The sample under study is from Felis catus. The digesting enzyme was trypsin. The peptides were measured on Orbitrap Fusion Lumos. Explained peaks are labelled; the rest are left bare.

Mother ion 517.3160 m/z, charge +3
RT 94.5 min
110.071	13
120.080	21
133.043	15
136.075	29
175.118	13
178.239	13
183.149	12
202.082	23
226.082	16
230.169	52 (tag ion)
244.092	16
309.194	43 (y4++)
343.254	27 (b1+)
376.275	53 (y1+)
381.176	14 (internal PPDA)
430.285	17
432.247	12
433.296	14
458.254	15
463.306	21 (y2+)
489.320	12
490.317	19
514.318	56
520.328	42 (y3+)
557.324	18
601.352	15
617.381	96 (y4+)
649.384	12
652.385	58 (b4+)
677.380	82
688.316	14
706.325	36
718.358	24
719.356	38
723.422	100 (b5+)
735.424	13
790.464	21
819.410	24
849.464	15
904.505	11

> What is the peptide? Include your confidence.
- [+229.1629]-LPPDAPLPGSK[+229.1629], 0.99